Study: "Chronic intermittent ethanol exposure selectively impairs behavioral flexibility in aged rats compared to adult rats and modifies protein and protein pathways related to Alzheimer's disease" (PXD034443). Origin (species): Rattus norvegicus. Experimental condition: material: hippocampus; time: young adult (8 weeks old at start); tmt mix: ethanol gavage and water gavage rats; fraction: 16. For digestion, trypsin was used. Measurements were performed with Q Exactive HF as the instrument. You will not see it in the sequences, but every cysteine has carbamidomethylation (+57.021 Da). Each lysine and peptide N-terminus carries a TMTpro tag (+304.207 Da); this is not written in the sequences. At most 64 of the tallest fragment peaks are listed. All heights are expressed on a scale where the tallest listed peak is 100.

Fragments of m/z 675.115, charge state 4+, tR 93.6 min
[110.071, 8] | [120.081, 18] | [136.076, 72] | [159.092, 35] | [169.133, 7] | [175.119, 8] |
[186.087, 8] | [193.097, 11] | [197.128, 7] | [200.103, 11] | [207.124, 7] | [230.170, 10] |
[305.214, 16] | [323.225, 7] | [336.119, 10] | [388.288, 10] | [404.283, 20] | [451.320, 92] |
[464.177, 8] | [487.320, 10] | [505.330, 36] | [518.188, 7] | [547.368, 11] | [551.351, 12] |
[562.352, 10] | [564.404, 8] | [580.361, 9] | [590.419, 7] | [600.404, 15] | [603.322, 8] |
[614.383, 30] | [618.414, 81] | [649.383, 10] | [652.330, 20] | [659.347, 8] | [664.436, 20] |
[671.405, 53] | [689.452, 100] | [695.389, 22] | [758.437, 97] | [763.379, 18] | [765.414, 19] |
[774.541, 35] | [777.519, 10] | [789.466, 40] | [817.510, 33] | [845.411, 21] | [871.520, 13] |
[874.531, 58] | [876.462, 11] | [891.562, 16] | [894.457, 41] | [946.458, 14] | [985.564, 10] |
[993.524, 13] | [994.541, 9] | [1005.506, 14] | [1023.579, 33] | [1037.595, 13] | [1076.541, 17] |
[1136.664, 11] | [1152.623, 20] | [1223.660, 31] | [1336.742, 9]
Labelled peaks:
689.452 → b4
758.437 → y4
451.320 → y1
618.414 → b3
136.076 → Imm-Y
874.531 → b6
671.405 → y3
505.330 → b2
817.510 → b5
1223.660 → b9
614.383 → y2
404.283 → b1
1152.623 → b8
305.214 → cleaved tag
600.404 → b3-H2O
1037.595 → b7
871.520 → y5
200.103 → internal AQ
487.320 → b2-H2O
336.119 → internal GYD
985.564 → y6
1336.742 → b10
186.087 → internal QG
464.177 → internal QGYD
590.419 → a3
Rank 1: VTIAQGYDALSSMANISGYK (prob. 0.99)
Elemental formula: C107[13C]14H195N25[15N]4O37S
Intensity explained: 59%
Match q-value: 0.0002
Stretches of unproven order: S11-A14
Looks chimeric with: EELLPHLLPLLK [z=3] - y2 564.404, y4 774.541, b4 789.466, b6 1023.579, b7 1136.664